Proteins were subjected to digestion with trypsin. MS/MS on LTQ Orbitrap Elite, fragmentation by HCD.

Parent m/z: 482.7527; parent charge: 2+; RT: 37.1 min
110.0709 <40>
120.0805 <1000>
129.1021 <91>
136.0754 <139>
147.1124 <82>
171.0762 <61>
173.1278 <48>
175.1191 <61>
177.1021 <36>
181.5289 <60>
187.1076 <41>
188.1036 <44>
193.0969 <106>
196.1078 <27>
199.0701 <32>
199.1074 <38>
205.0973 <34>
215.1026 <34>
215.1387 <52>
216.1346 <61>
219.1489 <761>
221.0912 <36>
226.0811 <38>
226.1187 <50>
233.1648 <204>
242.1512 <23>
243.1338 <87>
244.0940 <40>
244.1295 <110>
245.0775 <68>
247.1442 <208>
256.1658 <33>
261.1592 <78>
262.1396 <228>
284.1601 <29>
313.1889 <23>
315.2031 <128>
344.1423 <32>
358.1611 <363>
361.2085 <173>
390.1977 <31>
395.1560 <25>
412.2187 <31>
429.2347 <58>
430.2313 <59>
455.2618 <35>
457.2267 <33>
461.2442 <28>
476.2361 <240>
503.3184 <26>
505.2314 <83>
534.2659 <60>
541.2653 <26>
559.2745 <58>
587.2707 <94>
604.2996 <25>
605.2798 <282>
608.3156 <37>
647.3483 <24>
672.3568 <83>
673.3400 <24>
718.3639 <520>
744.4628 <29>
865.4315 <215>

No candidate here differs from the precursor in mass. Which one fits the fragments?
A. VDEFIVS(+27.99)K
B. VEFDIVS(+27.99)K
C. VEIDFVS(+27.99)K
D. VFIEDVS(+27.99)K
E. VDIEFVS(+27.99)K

Answer: D (VFIEDVS(+27.99)K). A count of matched b and y ions gives 7 for A, 5 for B, 6 for C, 9 for D and 7 for E.

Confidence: highly likely
Ion assignments:
147.1124 → y(1)+
262.1396 → y(2)+
361.2085 → y(3)+
476.2361 → y(4)+
605.2798 → y(5)+
718.3639 → y(6)+
865.4315 → y(7)+
247.1442 → b(2)+
604.2996 → b(5)+
129.1021 → y(1)-H2O+
244.1295 → y(2)-H2O+
587.2707 → y(5)-H2O+
219.1489 → a(2)+
187.1076 → internal DV-CO
215.1026 → internal DV
215.1387 → internal IE-CO
233.1648 → internal FI-CO
243.1338 → internal IE
245.0775 → internal ED
261.1592 → internal FI
358.1611 → internal IED
457.2267 → internal IEDV
505.2314 → internal FIED
120.0805 → immonium F